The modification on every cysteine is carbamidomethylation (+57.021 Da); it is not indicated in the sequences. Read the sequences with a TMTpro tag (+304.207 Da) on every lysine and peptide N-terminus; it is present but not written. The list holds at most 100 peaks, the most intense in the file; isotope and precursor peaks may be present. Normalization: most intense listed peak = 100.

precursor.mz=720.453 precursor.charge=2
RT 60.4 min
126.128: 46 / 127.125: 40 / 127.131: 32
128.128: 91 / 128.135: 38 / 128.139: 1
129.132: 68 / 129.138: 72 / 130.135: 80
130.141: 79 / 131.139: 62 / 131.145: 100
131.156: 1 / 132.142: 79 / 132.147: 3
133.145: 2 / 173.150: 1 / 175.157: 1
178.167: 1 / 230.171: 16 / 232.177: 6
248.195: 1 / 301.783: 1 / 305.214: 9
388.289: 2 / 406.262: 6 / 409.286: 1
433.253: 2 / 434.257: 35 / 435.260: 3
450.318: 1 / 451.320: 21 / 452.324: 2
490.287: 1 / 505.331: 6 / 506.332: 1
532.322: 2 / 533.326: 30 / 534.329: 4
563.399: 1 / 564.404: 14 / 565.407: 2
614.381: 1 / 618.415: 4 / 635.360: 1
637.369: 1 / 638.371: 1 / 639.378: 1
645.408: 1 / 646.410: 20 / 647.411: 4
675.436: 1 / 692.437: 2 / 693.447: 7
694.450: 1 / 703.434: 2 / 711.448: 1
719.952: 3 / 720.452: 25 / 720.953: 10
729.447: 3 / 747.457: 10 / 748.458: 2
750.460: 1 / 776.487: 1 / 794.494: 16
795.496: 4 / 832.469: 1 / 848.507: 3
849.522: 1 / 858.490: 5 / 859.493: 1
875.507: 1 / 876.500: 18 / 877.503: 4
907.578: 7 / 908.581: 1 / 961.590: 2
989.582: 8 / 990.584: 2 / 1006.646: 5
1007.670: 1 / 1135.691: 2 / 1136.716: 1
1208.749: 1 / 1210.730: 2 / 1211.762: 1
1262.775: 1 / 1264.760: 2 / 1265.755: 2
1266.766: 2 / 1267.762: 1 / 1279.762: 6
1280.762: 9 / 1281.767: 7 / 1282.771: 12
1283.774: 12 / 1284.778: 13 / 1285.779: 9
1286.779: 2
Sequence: EVITELK
Match confidence: 0.50
Close rivals: EVLTELK (0.50)
Leucine and isoleucine cannot be told apart here.
Measured neutral mass: 1438.891 Da
Interpreted peaks for the first candidate:
| m/z | ion |
|---|---|
| 451.320 | y1 |
| 564.404 | y2 |
| 693.447 | y3 |
| 794.494 | y4 |
| 907.578 | y5 |
| 1006.646 | y6 |
| 434.257 | b1 |
| 533.326 | b2 |
| 646.410 | b3 |
| 747.457 | b4 |
| 876.500 | b5 |
| 989.582 | b6 |
| 675.436 | y3-H2O |
| 776.487 | y4-H2O |
| 729.447 | b4-H2O |
| 858.490 | b5-H2O |
| 406.262 | a1 |
| 505.331 | a2 |
| 618.415 | a3 |
| 848.507 | a5 |
| 961.590 | a6 |
| 711.448 | precursor-H2O++ |
| 720.452 | precursor++ |
| 305.214 | tag ion |
| 126.128 | reporter ion |
| 127.125 | reporter ion |
| 127.131 | reporter ion |
| 128.128 | reporter ion |
| 128.135 | reporter ion |
| 128.139 | reporter ion |
| 129.132 | reporter ion |
| 129.138 | reporter ion |
| 130.135 | reporter ion |
| 130.141 | reporter ion |
| 131.139 | reporter ion |
| 131.145 | reporter ion |
| 132.142 | reporter ion |
| 132.147 | reporter ion |
| 133.145 | reporter ion |
| 435.260 | b1 isotope |
| 452.324 | y1 isotope |
| 506.332 | a2 isotope |
| 534.329 | b2 isotope |
| 565.407 | y2 isotope |
| 647.411 | b3 isotope |
| 694.450 | y3 isotope |
| 720.953 | precursor++ isotope |
| 748.458 | b4 isotope |
| 795.496 | y4 isotope |
| 859.493 | b5-H2O isotope |
| 877.503 | b5 isotope |
| 908.581 | y5 isotope |
| 990.584 | b6 isotope |

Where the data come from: The sample material stems from Arabidopsis thaliana. The sample: material: seedlings; medium: MS solid medium. Digestion: trypsin. These are HCD spectra acquired on Q Exactive HF.